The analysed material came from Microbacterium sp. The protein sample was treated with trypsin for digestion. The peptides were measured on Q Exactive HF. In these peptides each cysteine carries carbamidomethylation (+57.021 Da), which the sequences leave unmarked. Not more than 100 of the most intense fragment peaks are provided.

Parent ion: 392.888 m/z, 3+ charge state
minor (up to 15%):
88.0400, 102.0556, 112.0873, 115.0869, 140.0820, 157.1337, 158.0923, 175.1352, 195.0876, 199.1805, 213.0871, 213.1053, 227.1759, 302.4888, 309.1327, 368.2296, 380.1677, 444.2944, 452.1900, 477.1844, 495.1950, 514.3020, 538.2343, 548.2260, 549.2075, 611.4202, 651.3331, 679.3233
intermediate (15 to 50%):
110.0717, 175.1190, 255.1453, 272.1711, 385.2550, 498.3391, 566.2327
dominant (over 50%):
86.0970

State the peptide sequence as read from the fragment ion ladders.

A neutral mass of 1175.642 Da follows from the precursor at m/z 392.888 with charge 3+.

y series read C-terminus first; origin at water plus a proton (19.018):
y1 175.1190: +156.1012 = R
y2 272.1711: +97.0521 = P
y3 385.2550: +113.0839 = L/I
y4 498.3391: +113.0841 = L/I
y5 611.4202: +113.0811 = L/I
Last y ion to whole peptide (MH+): 565.23 = an unread stretch

We read the b series from the N-terminus, starting from a proton (1.007):
b2 195.0876: +194.0803 = a mass that would fit G + H
b3 309.1327: +114.0451 = N
b4 380.1677: +71.0350 = A
b5 495.1950: +115.0273 = D
b6 566.2327: +71.0377 = A
b7 679.3233: +113.0906 = L/I

Reading, N- to C-terminus: [gap 194.0803]NADALLLPR (unresolved stretches are given as masses). I and L are not distinguished.

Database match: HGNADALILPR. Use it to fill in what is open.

194.0803 Da is HG, whose residues add up to 194.080.
The whole peptide comes to 1175.641 Da, against 1175.642 measured.

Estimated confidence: 0.99
Assignments: 86.0970: Imm-L/I, 88.0400: Imm-D, 110.0717: Imm-H, 112.0873: Imm-R-NH3, 158.0923: y1-NH3, 175.1190: y1, 195.0876: b2, 199.1805: int LI-CO, 227.1759: int LI, 255.1453: y2-NH3, 272.1711: y2, 309.1327: b3, 368.2296: y3-NH3, 380.1677: b4, 385.2550: y3, 477.1844: b5-H2O, 495.1950: b5, 498.3391: y4, 538.2343: a6, 548.2260: b6-H2O, 549.2075: b6-NH3, 566.2327: b6, 611.4202: y5, 679.3233: b7